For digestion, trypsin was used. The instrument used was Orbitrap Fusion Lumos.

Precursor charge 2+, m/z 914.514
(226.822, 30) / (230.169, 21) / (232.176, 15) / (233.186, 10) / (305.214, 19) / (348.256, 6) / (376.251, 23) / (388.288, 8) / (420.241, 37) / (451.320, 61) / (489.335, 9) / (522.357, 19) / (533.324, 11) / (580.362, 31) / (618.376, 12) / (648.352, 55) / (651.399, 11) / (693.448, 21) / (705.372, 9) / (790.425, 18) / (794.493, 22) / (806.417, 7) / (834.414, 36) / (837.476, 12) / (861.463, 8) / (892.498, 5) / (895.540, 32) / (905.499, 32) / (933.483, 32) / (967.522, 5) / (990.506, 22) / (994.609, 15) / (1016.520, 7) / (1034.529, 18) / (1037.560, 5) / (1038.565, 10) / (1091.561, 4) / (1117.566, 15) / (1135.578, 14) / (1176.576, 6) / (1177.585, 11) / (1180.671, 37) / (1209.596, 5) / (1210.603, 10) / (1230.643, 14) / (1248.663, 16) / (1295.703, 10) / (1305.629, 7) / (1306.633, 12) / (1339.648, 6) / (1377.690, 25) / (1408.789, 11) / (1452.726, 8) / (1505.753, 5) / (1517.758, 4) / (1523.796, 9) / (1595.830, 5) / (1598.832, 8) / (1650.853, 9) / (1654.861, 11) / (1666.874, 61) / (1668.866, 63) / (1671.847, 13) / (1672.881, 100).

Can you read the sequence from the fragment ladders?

The precursor at m/z 914.514 with charge 2+ has a neutral mass of 1827.013 Da.

The y-ion series, read from the C-terminus, with a start of 19.018 (water plus a proton):
y1 451.320: +432.302 = K(+304.21)
y2 580.362: +129.042 = E
y3 693.448: +113.086 = L/I
y4 794.493: +101.045 = T
y5 895.540: +101.047 = T
y6 994.609: +99.069 = V
y(n) 1180.671: +186.062 = a gap that fits W, or A + D, or E + G (order open)
y(n) 1295.703: +115.032 = D
y(n) 1408.789: +113.086 = L/I
Between the last y ion and the whole peptide (MH+): 419.23 = D with the terminal +304.21

b ladder, read from the N-terminal end, beginning with a proton (1.007):
b1 420.241: +419.234 = D with the terminal +304.21
b2 533.324: +113.083 = L/I
b3 648.352: +115.028 = D
b4 705.372: +57.020 = G
b5 834.414: +129.042 = E
b6 933.483: +99.069 = V
b7 1034.529: +101.046 = T
b8 1135.578: +101.049 = T
b9 1248.663: +113.085 = L/I
From the final b ion to the full peptide (MH+, water subtracted): 561.35 = a gap that fits E + K(+304.21) (order open)

Assigned peptide (tmtpro)-DIDGEVTTLEK(tmtpro), theoretical mass 1827.012 Da. These steps cannot tell L from I.

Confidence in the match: confident
Peak annotations: tag ion 305.21; b(1) 420.24; y(1) 451.32; b(2) 533.32; y(2) 580.36; b(3) 648.35; y(3) 693.45; b(4) 705.37; y(4) 794.49; a(5) 806.42; b(5) 834.41; y(5) 895.54; parent-H2O²⁺ 905.50; b(6) 933.48; y(6) 994.61; b(7)-H2O 1016.52; b(7) 1034.53; b(8)-H2O 1117.57; b(8) 1135.58; y(8) 1180.67; b(9)-H2O 1230.64; b(9) 1248.66; y(9) 1295.70; y(10) 1408.79
Likely co-fragmented peptide: (tmtpro)-ALEGDAEWEAK(tmtpro), charge 2, m/z 913.99; its peaks: b(2) 489.34; y(2) 522.36; b(3) 618.38; y(3) 651.40; b(5) 790.43; y(4) 837.48; b(6) 861.46; b(7) 990.51; y(6) 1037.56; b(8) 1176.58; b(9) 1305.63